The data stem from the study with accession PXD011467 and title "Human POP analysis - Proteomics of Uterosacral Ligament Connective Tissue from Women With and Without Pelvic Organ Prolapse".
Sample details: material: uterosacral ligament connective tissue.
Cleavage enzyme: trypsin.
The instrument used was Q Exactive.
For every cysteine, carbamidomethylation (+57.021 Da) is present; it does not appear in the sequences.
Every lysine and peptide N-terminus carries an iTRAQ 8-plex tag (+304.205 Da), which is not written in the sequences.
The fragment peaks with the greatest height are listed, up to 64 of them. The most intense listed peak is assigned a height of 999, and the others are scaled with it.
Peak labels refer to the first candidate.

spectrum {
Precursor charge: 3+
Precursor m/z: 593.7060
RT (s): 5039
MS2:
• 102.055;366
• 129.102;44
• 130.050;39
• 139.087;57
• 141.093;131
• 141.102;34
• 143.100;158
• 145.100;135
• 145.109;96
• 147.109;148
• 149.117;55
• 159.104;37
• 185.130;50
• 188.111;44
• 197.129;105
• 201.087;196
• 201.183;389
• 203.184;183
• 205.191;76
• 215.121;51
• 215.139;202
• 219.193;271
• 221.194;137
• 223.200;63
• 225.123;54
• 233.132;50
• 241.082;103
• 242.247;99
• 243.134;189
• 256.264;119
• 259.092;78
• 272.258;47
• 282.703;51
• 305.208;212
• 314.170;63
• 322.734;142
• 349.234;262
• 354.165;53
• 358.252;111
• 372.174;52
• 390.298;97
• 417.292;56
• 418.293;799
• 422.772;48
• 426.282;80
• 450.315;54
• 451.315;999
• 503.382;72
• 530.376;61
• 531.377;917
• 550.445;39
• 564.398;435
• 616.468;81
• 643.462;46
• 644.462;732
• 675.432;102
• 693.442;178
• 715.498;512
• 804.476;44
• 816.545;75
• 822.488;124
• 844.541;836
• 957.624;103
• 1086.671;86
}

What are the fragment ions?
451.315 -> y(1) +K, 564.398 -> y(2) +L, 282.703 -> y(2)++, 693.442 -> y(3) +Q(+0.98), 822.488 -> y(4) +E, 418.293 -> b(1) +I, 531.377 -> b(2) +L, 644.462 -> b(3) +L, 715.498 -> b(4) +A, 844.541 -> b(5) +E, 957.624 -> b(6) +L, 1086.671 -> b(7) +E, 675.432 -> y(3)-H2O, 804.476 -> y(4)-H2O, 390.298 -> a(1), 503.382 -> a(2), 616.468 -> a(3), 816.545 -> a(5), 201.087 -> internal AE, 215.139 -> internal EL-CO, 225.123 -> internal EL-H2O, 241.082 -> internal EQ(+0.98)-H2O, 243.134 -> internal EL, 259.092 -> internal EQ(+0.98), 314.170 -> internal LAE, 354.165 -> internal ELE-H2O, 372.174 -> internal ELE, 102.055 -> Imm-E, 305.208 -> whole tag

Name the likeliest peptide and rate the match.
1. ILLAELEQ(+0.98)LK, probability 0.99

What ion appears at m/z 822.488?
At m/z 822.488: y(4), corresponding to the last 4 residues (EQLK), charge 1+.